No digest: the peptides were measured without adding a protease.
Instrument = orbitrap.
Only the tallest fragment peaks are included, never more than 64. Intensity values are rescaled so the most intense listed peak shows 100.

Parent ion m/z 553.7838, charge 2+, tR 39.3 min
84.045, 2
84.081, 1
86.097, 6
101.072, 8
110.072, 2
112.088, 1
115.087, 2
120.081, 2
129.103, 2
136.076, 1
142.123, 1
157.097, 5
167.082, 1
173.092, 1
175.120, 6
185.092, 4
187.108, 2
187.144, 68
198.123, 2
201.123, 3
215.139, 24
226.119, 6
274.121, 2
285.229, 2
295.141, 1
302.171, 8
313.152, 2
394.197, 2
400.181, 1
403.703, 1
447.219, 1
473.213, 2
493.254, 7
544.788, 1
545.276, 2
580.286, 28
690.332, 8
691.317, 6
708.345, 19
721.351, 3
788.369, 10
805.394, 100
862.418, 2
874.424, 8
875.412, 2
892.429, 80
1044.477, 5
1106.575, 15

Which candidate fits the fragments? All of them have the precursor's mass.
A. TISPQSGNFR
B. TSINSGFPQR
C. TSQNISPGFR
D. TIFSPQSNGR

A, TISPQSGNFR. Matching b and y ions: 8 for A, 3 for B, 1 for C and 4 for D.

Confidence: firm, 99%
Ions assigned: {"y7": 805.394, "y8": 892.429, "a2": 187.144, "y5": 580.286, "b2": 215.139, "y6": 708.345, "y7-17": 788.369, "imm. Q": 101.072, "y8-18": 874.424, "y6-18": 690.332, "b3": 302.171, "y4": 493.254, "y1": 175.120, "imm. L/I": 86.097, "y6-17": 691.317, "int(PQ)": 226.119, "int(SP-28)": 157.097, "int(SP)": 185.092, "int(IS)": 201.123, "imm. Q-17": 84.045, "imm. F": 120.081, "parent-17^2": 545.276, "int(SPQ)": 313.152, "y7-18^2": 394.197, "int(PQ-28)": 198.123, "int(SPQS)": 400.181, "int(SPQ-18)": 295.141, "imm. R-17": 112.088, "int(SP-18)": 167.082}